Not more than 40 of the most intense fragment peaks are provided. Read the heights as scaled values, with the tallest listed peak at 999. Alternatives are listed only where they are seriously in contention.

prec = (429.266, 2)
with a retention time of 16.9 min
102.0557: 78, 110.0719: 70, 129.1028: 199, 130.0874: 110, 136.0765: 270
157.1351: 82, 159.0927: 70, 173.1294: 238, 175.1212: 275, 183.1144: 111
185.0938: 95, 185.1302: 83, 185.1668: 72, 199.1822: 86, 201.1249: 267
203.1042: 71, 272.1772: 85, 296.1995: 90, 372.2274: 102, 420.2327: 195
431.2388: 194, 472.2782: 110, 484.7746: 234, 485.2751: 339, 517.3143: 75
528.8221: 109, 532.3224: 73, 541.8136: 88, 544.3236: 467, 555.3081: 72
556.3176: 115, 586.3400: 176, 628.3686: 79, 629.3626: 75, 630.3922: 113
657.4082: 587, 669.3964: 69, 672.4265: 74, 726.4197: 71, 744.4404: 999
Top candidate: ISLLQQR, probability 99%
Modifications: none; Chemical formula: C37H68N12O11; Calculated monoisotopic mass: 856.5131 Da; Bonds covered: 5 of 6; Protein match: Methyl-accepting chemotaxis protein (DEACI_0123, A0A8S0XUJ7); Location: 177-183; Measured neutral mass: 856.517 Da
What each peak is:
173.1294: a2
175.1212: y1
183.1144: b2-H2O
201.1249: b2
296.1995: b3-H2O
431.2388: y3
544.3236: y4
657.4082: y5
744.4404: y6

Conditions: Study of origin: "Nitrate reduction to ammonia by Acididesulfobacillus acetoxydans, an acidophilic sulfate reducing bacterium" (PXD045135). Derived from Acididesulfobacillus acetoxydans. The sample: strain: DSM 29876; material: cells; medium: anoxic basal medium with glycerol and yeast extract; time: mid-exponential phase; treatment: nitrate as electron acceptor (20 mM nitrate). Proteolysis was carried out with trypsin. The measurements used Orbitrap Exploris 480 as the mass spectrometer and HCD for fragmentation.